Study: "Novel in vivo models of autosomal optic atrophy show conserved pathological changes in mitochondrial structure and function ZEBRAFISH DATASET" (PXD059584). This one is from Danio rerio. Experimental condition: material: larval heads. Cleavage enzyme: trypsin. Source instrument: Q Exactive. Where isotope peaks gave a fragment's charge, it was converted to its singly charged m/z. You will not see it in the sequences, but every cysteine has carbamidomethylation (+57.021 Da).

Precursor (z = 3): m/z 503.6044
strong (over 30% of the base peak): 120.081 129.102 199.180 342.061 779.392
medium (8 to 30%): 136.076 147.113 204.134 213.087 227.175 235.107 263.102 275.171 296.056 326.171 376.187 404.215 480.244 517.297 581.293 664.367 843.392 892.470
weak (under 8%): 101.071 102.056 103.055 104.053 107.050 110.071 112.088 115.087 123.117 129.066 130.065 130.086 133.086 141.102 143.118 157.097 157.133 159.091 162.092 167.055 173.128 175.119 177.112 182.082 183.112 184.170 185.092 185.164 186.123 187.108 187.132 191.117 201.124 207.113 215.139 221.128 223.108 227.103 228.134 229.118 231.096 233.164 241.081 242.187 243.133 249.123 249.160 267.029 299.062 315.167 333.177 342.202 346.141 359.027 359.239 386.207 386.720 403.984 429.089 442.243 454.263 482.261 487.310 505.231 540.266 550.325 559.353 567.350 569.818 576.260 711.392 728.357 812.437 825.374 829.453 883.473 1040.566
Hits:
* LKPDLVDFTFEGK - secure
Elemental formula: C71H109N15O21 | Theoretical neutral mass: 1507.7922 Da | Precursor mass error: -0.6 ppm | Explained intensity: 25% | Protein's organism: Danio rerio | Measured neutral mass: 1507.791 Da | Stretches of unproven order: L1-K2, P3-D4
Assignments: 147.113 y1 | 204.134 y2 | 333.177 y3 | 480.244 y4 | 581.293 y5 | 728.357 y6 | 843.392 y7 | 242.187 b2 | 454.263 b4 | 567.350 b5 | 129.102 y1-H2O | 130.086 y1-NH3 | 186.123 y2-H2O | 187.108 y2-NH3 | 315.167 y3-H2O | 825.374 y7-H2O | 550.325 b5-NH3 | 275.171 b5-H2O++ | 102.056 immonium E | 120.081 immonium F